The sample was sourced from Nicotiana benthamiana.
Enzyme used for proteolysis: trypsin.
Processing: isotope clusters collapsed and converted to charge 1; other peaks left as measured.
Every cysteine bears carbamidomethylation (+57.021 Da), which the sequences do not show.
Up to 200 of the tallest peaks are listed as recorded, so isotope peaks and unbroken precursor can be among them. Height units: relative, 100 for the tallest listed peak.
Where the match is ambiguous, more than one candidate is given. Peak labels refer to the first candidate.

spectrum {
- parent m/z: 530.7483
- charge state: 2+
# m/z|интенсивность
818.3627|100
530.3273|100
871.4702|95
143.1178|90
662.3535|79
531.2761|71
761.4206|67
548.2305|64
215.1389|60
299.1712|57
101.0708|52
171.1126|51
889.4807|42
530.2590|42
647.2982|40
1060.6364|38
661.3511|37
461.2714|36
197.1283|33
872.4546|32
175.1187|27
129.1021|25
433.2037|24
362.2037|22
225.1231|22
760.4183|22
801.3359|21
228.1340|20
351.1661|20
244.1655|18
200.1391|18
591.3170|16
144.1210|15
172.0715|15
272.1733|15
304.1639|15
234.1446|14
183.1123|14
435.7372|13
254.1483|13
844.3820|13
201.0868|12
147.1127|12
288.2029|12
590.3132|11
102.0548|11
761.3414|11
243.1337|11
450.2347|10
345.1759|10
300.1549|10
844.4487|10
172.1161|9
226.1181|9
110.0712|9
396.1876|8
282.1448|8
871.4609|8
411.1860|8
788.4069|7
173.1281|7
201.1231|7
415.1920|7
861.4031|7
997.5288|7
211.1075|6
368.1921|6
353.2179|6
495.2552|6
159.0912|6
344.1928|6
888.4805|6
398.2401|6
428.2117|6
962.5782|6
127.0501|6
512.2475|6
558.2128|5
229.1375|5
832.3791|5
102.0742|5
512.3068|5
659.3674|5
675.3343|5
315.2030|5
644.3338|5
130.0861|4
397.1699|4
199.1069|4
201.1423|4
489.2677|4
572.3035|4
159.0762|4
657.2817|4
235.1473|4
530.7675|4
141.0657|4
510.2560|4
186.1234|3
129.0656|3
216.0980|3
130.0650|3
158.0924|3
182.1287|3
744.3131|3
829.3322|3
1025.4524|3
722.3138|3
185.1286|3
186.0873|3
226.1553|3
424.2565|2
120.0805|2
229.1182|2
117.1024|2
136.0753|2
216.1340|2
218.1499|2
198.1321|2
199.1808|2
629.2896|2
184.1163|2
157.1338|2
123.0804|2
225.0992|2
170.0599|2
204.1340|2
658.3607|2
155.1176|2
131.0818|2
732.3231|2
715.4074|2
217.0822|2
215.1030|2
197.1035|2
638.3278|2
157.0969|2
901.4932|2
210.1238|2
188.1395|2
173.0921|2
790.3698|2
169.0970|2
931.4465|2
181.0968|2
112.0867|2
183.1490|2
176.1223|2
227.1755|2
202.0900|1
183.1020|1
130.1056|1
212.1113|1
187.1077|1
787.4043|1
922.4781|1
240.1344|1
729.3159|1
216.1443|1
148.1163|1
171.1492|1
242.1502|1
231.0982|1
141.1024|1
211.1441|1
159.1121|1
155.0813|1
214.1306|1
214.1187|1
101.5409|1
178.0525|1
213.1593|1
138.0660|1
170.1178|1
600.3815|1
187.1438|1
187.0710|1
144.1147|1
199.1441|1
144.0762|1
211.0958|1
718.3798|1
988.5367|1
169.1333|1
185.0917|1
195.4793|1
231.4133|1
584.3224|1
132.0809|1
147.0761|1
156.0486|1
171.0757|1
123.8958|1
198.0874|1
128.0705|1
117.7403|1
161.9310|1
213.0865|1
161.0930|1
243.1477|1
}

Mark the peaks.
y1	175.1187
y2	304.1639
y3	433.2037
y4	548.2305
y5	647.2982
y6	761.3414
y7	818.3627
y8	931.4465
b2	243.1337
b3	300.1549
y1-17	158.0924
y3-18	415.1920
y5-18	629.2896
y6-17	744.3131
y7-17	801.3359
b2-18	225.1231
b3-18	282.1448
b4-18	396.1876
b4-17	397.1699
b5-18	495.2552
a1	102.0548
a2	215.1389
Imm-R-17	112.0867
y1 13C	176.1223
a2 13C	216.1443

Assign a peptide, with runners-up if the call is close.
ELGNVDEER, 99%

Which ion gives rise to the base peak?
m/z 818.3627, ion y7, the last 7 residues (GNVDEER), charge 1+.

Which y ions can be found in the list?
y1, y2, y3, y4, y5, y6, y7 and y8.

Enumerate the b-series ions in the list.
b2 and b3.